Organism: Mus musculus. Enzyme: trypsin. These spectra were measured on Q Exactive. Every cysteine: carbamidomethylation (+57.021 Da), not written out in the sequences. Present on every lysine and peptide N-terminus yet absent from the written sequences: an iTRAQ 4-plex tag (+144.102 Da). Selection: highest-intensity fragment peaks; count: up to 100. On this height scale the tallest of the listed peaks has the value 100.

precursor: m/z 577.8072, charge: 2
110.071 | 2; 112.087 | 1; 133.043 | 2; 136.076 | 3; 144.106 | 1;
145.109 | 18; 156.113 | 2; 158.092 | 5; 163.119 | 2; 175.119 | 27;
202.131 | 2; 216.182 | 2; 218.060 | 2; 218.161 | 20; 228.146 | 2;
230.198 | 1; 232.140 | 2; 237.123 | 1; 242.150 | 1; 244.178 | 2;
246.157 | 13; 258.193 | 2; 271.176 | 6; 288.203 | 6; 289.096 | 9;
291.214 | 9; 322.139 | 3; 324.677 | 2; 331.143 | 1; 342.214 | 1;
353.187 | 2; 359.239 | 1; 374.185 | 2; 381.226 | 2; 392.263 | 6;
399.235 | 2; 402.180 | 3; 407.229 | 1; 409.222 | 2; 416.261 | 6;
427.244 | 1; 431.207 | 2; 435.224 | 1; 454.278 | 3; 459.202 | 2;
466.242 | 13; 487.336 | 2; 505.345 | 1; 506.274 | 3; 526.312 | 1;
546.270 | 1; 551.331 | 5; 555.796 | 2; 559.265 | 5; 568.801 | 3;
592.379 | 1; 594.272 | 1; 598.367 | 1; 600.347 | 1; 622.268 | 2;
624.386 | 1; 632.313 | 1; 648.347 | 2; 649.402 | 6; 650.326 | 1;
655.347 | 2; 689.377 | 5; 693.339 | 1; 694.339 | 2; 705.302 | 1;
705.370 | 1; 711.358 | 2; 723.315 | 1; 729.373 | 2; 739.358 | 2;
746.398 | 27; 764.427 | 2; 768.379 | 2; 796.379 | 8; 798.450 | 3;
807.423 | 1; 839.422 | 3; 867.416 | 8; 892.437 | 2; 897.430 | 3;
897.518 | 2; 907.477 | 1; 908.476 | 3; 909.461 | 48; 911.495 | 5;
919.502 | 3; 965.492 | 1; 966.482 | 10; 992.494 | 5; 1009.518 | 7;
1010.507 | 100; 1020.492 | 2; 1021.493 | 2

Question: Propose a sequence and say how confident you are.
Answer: TYGICGAIR (firm)

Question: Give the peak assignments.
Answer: 175.119 -> y1, 288.203 -> y2, 359.239 -> y3, 416.261 -> y4, 689.377 -> y6, 746.398 -> y7, 909.461 -> y8, 246.157 -> b1, 409.222 -> b2, 466.242 -> b3, 739.358 -> b5, 796.379 -> b6, 867.416 -> b7, 158.092 -> y1-17, 271.176 -> y2-17, 342.214 -> y3-17, 399.235 -> y4-17, 559.265 -> y5-17, 729.373 -> y7-17, 892.437 -> y8-17, 218.161 -> a1, 381.226 -> a2, 711.358 -> a5, 768.379 -> a6, 839.422 -> a7, 568.801 -> parent-18^2+, 218.060 -> int. CG, 242.150 -> int. GAI, 289.096 -> int. CGA, 331.143 -> int. GIC, 402.180 -> int. ICGA, 112.087 -> immonium R-17, 133.043 -> immonium C(cam), 136.076 -> immonium Y, 145.109 -> tag ion

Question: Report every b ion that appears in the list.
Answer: b1, b2, b3, b5, b6 and b7.

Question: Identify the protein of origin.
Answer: Small ribosomal subunit protein eS21 (Rps21, Q9CQR2), residues 52 to 60; it is shared, with other genes numbering 1.